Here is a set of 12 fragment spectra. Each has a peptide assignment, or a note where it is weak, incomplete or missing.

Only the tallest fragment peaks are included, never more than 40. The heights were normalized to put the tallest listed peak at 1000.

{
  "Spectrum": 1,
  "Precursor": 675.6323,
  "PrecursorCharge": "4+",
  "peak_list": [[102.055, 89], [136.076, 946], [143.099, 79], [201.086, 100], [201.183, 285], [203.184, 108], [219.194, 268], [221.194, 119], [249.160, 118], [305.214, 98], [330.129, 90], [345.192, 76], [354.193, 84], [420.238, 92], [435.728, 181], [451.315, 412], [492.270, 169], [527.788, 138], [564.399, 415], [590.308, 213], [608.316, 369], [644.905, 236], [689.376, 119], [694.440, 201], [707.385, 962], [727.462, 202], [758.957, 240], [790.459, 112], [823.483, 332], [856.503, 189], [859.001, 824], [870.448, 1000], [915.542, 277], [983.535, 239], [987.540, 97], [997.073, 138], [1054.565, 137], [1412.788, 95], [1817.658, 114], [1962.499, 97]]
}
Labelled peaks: 870.448: b5+, 707.385: b4+, 136.076: Y immonium, 859.001: y9++, 564.399: y2+, 451.315: y1+, 608.316: b3+, 823.483: y8++, 915.542: y10++, 758.957: y7++, 983.535: b6+, 644.905: y5++, 590.308: b3-H2O+, 727.462: y3+, 694.440: y6++, 856.503: y4+, 997.073: y11++, 1054.565: b7+, 689.376: b4-H2O+, 790.459: internal EEVK(+304.21), 201.086: internal AE, 305.214: whole tag, 420.238: b1+, 330.129: internal AEE, 102.055: E immonium
Candidate peptides:
#1 (+304.21)-DSTVYIAEEVK(+304.21)EYLK(+304.21) (confidence 99%)
Formula: C102[13C]21H199N26[15N]3O37
Observed mass: 2698.500 Da

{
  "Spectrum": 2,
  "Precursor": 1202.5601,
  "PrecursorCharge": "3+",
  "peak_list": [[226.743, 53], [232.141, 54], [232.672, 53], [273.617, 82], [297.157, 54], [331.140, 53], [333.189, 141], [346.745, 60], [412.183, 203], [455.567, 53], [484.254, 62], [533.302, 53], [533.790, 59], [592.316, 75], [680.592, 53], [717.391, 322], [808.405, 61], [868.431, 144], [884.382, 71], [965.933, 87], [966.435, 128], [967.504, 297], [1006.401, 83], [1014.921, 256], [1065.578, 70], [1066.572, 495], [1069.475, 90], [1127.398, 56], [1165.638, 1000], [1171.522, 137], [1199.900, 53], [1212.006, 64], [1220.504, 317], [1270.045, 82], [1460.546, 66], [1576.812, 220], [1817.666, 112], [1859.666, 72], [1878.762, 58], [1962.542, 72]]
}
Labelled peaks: nothing assigned
Candidate peptides: unknown
Observed mass: 3604.658 Da

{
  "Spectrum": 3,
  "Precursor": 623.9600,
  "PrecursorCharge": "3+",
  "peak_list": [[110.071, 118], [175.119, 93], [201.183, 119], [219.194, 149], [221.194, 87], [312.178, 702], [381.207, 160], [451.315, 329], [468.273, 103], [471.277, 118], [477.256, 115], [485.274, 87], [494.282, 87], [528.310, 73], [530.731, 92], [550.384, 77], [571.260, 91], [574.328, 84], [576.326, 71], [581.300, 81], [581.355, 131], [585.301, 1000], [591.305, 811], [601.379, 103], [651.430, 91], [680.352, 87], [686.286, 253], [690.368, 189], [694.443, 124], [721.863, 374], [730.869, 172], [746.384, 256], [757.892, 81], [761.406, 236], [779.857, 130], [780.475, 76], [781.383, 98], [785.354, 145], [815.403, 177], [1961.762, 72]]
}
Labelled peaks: 591.305: precursor-H3PO4+++, 312.178: y2+, 686.286: y6+, 730.869: b11-H3PO4++, 785.354: y7+, 581.355: b2+, 779.857: b11++, 694.443: b3+, 110.071: H immonium, 468.273: b1+, 175.119: y1+, 571.260: y5+, 494.282: b6-H3PO4++
Candidate peptides:
#1 (+304.21)-YILSS(+79.97)HVDGSDHR (confidence 60%)
#2 (+304.21)-YILS(+79.97)SHVDGSDHR (confidence 35%)
Too few site-determining ions to place the modification firmly.
Observed mass: 1868.858 Da

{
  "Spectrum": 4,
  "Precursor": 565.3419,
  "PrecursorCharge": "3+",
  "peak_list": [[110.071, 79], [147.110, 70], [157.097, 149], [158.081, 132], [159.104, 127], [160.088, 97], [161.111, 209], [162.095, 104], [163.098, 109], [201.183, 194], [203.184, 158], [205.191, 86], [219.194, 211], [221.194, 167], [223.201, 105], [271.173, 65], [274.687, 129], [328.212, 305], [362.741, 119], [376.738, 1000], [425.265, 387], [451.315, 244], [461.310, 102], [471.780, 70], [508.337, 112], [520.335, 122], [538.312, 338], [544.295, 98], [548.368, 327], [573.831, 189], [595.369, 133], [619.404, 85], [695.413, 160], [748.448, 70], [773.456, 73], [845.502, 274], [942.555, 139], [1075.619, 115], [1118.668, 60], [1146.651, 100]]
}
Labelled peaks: 376.738: b4++, 425.265: b5++, 538.312: b7++, 548.368: y2+, 328.212: b3++, 845.502: y5+, 451.315: y1+, 573.831: b8++, 942.555: y6+, 274.687: y2++, 1075.619: b7+, 461.310: b1+, 1146.651: b8+, 619.404: y3+, 748.448: y4+, 471.780: y6++, 271.173: b2-NH3++, 1118.668: a8+
Candidate peptides:
#1 (+304.21)-RPPPPPEAPK(+304.21) (confidence 99%)
Formula: C64[13C]14H128N20[15N]2O19
Observed mass: 1693.004 Da

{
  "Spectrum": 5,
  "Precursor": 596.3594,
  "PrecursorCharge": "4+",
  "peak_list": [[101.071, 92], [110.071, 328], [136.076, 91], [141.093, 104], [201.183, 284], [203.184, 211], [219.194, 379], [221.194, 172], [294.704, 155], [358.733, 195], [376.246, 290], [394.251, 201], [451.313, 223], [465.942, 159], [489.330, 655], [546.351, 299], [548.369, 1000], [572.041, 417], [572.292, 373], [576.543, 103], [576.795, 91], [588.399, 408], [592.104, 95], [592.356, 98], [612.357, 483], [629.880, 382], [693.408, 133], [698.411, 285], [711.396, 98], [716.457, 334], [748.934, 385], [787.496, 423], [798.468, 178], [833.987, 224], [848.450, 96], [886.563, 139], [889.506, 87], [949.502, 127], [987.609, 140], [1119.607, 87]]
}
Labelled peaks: 548.369: y2+, 489.330: b2+, 612.357: b11+++, 787.496: b5+, 588.399: b3+, 748.934: y7++, 629.880: y5++, 716.457: b4+, 110.071: H immonium, 376.246: b1+, 698.411: y6++, 833.987: y9++, 451.313: y1+, 798.468: y8++, 465.942: y6+++, 987.609: b7+, 886.563: b6+, 711.396: internal YK(+304.21)D, 592.356: precursor-NH3++++ M+1, 848.450: internal HYK(+304.21)D, 592.104: precursor-NH3++++, 101.071: Q immonium, 136.076: Y immonium, 889.506: y10-NH3++
Candidate peptides:
#1 (+304.21)-AIVQAVTHYK(+304.21)DPK(+304.21) (confidence 99%)
Formula: C88[13C]21H180N27[15N]3O28
Observed mass: 2381.408 Da

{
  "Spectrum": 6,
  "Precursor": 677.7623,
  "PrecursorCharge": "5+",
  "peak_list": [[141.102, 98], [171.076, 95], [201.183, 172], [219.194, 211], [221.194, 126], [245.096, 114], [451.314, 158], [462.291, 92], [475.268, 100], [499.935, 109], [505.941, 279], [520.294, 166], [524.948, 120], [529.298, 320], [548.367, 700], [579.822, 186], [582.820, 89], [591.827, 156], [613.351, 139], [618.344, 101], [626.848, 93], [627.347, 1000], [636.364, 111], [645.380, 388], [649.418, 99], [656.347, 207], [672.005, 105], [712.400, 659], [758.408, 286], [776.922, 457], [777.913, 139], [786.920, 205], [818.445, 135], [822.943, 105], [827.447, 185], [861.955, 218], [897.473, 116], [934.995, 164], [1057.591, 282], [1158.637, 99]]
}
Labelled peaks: 627.347: b7++, 548.367: y2+, 712.400: b9++, 776.922: b10++, 529.298: y7++, 758.408: y11++, 1057.591: y7+, 505.941: y11+++, 861.955: b12-H2O++, 786.920: y12++, 579.822: y8++, 827.447: b11++, 520.294: y7-H2O++, 934.995: b14++, 451.314: y1+, 591.827: b6++, 777.913: y12-H2O++, 818.445: b11-H2O++, 524.948: y12+++, 897.473: b13-H2O++, 245.096: internal PM(+15.99), 636.364: y9++, 618.344: b7-H2O++, 649.418: y3+, 1158.637: y8+, 462.291: b3++, 582.820: b6-H2O++
Candidate peptides:
#1 (+304.21)-K(+304.21)ADDGSAVAETSAGPM(+15.99)ITPSSHTPK(+304.21) via the M+1 peak (confidence 75%)
#2 (+304.21)-K(+304.21)ADDGSAVAETSAGP(+15.99)MITPSSHTPK(+304.21) via the M+1 peak (confidence 25%)
Too few site-determining ions to place the modification firmly.
Observed mass: 3383.775 Da (M+1 peak)

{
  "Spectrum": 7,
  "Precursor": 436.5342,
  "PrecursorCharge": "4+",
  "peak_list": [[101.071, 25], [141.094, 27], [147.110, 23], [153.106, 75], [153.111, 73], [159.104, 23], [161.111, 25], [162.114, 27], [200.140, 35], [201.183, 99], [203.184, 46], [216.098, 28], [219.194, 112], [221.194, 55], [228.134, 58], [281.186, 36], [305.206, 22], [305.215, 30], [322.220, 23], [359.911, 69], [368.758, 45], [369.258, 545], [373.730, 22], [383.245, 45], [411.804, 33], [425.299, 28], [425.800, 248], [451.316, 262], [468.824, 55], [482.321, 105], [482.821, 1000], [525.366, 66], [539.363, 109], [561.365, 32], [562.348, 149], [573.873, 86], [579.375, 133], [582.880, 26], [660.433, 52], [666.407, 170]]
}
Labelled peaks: 482.821: b3++, 369.258: b1++, 451.316: y1+, 425.800: b2++, 666.407: y3+, 562.348: y2-NH3+, 579.375: y2+, 539.363: b4++, 573.873: b5-H2O++, 228.134: internal IN, 200.140: internal IN-CO, 561.365: y2-H2O+, 305.215: whole tag, 216.098: internal SQ, 582.880: b5++, 101.071: Q immonium
Candidate peptides:
#1 (+304.21)-K(+304.21)INISQK(+304.21) (confidence 99%)
Formula: C57[13C]21H139N20[15N]3O20
Observed mass: 1742.108 Da

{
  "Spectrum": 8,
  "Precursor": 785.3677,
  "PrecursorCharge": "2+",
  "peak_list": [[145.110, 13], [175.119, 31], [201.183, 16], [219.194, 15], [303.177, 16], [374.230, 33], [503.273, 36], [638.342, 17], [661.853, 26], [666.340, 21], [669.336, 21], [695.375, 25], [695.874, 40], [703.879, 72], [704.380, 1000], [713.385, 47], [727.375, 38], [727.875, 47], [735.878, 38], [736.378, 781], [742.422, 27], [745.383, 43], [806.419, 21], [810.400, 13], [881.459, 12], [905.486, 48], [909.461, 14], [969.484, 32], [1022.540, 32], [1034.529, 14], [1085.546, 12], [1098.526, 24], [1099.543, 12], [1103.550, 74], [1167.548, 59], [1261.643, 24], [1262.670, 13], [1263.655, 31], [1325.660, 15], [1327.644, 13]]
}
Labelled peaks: 736.378: precursor-H3PO4++, 905.486: y8-CH4SO+, 503.273: b2-H3PO4+, 1022.540: b7-H3PO4+, 969.484: y8+, 175.119: y1+, 742.422: y7-CH4SO+, 1098.526: y9+, 666.340: b3-H3PO4+, 806.419: y7+, 303.177: y2+, 1034.529: y9-CH4SO+, 909.461: b6-H3PO4+, 810.400: b5-H3PO4+, 1099.543: y9+ M+1
Candidate peptides:
#1 (+304.21)-S(+79.97)EYGSVLM(+15.99)QR (confidence 99%)
Formula: C56[13C]7H105N17[15N]O24PS
Observed mass: 1568.721 Da

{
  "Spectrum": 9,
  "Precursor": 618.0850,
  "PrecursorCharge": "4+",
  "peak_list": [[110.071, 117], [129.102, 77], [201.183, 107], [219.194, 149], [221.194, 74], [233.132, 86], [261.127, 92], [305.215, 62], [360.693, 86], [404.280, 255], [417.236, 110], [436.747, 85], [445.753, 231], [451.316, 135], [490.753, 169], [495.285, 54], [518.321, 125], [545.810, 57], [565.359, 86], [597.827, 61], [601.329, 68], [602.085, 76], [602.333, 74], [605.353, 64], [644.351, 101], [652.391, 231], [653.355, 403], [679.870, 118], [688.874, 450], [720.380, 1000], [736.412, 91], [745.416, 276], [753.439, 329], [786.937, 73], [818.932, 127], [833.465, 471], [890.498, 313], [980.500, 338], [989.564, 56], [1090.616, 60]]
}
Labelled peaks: 720.380: b4+, 833.465: b5+, 688.874: y10++, 653.355: y9++, 980.500: b6+, 753.439: y4+, 890.498: y5+, 745.416: y11++, 404.280: b1+, 652.391: y3+, 445.753: y5++, 451.316: y1+, 818.932: y12++, 518.321: b2+, 679.870: y10-H2O++, 110.071: H immonium, 644.351: y9-H2O++, 261.127: internal LM(+15.99), 736.412: y4-NH3+, 565.359: y2+, 233.132: internal LM(+15.99)-CO, 436.747: y5-H2O++, 602.085: precursor-CH4SO++++, 602.333: precursor-CH4SO++++ M+1, 786.937: y12-CH4SO++, 601.329: y8-NH3++, 605.353: b3+, 305.215: whole tag, 1090.616: y7+, 545.810: y7++, 989.564: y6+, 495.285: y6++
Candidate peptides:
#1 (+304.21)-VNSDLM(+15.99)LASQTVHTSNK(+304.21) (confidence 99%)
Formula: C90[13C]14H177N29[15N]2O35S
Observed mass: 2468.311 Da

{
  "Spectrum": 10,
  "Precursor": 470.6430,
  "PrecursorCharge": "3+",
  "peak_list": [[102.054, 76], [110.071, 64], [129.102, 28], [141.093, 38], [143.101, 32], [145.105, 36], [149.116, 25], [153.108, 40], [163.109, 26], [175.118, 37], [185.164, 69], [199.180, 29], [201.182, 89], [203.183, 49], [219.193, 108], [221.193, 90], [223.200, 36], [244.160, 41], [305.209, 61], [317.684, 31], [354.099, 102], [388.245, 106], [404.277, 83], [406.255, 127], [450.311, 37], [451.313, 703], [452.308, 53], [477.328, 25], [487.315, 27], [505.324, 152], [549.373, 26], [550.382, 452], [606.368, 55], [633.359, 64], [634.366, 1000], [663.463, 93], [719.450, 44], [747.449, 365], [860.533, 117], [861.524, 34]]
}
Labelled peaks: 634.366: b3+, 451.313: y1+, 550.382: y2+, 747.449: b4+, 505.324: b2+, 406.255: b1+, 860.533: b5+, 663.463: y3+, 102.054: E immonium, 305.209: whole tag, 606.368: a3+, 452.308: y1+ M+1, 719.450: a4+, 861.524: b5+ M+1, 487.315: b2-H2O+, 477.328: a2+
Candidate peptides:
#1 (+304.21)-TVEILVK(+304.21) (confidence 99%)
Formula: C51[13C]14H116N14[15N]2O17
Observed mass: 1408.907 Da

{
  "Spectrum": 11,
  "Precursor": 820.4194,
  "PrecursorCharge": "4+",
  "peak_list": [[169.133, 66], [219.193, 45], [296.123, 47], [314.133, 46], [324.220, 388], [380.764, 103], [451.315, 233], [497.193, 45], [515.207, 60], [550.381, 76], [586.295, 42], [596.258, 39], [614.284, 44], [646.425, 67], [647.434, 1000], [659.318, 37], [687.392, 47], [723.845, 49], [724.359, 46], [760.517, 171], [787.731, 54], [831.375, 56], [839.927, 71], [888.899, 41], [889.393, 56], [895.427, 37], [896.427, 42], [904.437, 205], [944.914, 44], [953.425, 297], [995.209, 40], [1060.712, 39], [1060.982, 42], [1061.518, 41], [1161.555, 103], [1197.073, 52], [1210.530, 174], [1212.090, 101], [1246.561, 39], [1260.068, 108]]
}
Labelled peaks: nothing assigned
Candidate peptides: unassigned
Observed mass: 3277.648 Da

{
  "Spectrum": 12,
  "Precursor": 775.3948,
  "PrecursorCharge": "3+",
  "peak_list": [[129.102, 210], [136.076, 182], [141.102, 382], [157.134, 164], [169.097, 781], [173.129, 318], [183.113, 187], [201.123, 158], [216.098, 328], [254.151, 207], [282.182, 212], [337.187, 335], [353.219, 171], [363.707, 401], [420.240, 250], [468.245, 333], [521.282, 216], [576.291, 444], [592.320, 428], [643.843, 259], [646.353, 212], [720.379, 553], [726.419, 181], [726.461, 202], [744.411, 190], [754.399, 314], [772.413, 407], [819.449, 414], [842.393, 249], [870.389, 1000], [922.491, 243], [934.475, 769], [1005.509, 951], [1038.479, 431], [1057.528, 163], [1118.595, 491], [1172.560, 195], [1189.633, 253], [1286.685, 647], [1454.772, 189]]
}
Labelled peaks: nothing assigned
Candidate peptides: unassigned
Observed mass: 2323.163 Da

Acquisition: Sample origin: Phaeodactylum tricornutum. Instrument: LTQ Orbitrap Velos.